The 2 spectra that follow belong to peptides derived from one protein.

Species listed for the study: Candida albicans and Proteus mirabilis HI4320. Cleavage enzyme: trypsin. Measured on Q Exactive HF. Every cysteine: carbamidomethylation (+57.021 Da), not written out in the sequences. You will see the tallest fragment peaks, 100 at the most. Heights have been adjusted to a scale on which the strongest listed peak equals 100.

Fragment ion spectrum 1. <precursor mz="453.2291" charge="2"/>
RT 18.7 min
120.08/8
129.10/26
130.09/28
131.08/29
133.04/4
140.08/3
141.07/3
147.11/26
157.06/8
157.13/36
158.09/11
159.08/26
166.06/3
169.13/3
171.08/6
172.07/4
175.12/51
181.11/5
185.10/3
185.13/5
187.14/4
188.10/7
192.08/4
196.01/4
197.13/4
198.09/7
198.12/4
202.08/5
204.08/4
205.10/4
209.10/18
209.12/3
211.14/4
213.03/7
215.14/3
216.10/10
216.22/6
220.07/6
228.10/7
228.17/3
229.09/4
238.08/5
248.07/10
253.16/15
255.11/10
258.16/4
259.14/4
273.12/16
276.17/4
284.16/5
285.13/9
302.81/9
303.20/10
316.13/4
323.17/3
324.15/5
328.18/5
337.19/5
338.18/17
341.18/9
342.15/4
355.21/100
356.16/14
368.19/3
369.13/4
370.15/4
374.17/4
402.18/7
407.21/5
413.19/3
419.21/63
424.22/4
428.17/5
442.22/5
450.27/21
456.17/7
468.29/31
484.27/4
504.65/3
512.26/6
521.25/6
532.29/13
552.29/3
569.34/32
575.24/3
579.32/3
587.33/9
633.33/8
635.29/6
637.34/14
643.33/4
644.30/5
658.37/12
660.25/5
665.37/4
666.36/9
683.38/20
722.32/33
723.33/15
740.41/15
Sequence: TGNTLPM[+15.9949]R, 99%
Ions assigned: 175.12 = y1; 419.21 = y3; 532.29 = y4; 633.33 = y5; 159.08 = b2; 273.12 = b3; 374.17 = b4; 158.09 = y1-NH3; 258.16 = y2-CH4SO; 355.21 = y3-CH4SO; 402.18 = y3-NH3; 468.29 = y4-CH4SO; 569.34 = y5-CH4SO; 683.38 = y6-CH4SO; 740.41 = y7-CH4SO; 141.07 = b2-H2O; 255.11 = b3-H2O; 131.08 = a2
Another precursor seems to contribute: SCAHFGVK/2 at m/z 453.22, with 147.11 = y1; 248.07 = b2; 303.20 = y3; 450.27 = y4; 456.17 = b4; 587.33 = y5; 658.37 = y6; 660.25 = b6

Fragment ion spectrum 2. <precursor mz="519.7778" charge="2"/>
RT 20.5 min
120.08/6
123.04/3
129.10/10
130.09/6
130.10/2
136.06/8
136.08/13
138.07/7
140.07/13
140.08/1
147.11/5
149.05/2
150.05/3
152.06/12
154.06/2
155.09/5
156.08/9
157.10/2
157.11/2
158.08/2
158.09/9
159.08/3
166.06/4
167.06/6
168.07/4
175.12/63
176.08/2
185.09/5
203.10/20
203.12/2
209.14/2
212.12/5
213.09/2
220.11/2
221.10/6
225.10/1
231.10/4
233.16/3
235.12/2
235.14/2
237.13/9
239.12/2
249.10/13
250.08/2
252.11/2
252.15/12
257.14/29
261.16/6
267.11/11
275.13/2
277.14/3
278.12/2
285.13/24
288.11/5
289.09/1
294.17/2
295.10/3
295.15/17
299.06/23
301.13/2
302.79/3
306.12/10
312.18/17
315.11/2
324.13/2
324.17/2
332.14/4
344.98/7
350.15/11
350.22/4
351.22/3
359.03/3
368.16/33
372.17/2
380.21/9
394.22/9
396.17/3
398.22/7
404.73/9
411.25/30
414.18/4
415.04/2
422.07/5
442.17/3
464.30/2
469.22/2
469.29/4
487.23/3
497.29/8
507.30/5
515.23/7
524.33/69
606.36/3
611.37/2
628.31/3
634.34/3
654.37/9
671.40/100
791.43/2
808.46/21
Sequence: TEHFIVHR, 99%
Ions assigned: 175.12 = y1; 312.18 = y2; 411.25 = y3; 524.33 = y4; 671.40 = y5; 808.46 = y6; 404.73 = y6++; 231.10 = b2; 368.16 = b3; 515.23 = b4; 628.31 = b5; 157.11 = y1-H2O; 158.09 = y1-NH3; 294.17 = y2-H2O; 295.15 = y2-NH3; 394.22 = y3-NH3; 507.30 = y4-NH3; 654.37 = y5-NH3; 791.43 = y6-NH3; 213.09 = b2-H2O; 350.15 = b3-H2O; 203.10 = a2; 487.23 = a4; 209.14 = int VH-CO; 233.16 = int FI-CO; 237.13 = int VH; 239.12 = int EH-CO; 249.10 = int EH-H2O; 257.14 = int HF-CO; 261.16 = int FI; 267.11 = int EH; 285.13 = int HF; 350.22 = int IVH; 396.17 = int EHF-H2O; 398.22 = int HFI; 414.18 = int EHF; 497.29 = int HFIV; 120.08 = immonium F

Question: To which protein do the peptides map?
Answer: Large ribosomal subunit protein uL2 (rplB, B4F1I7, Proteus mirabilis).

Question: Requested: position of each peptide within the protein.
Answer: TGNTLPMR (126-133), TEHFIVHR (263-270).

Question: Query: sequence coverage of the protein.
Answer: The coverage comes to 16 of 274 residues, or 6%.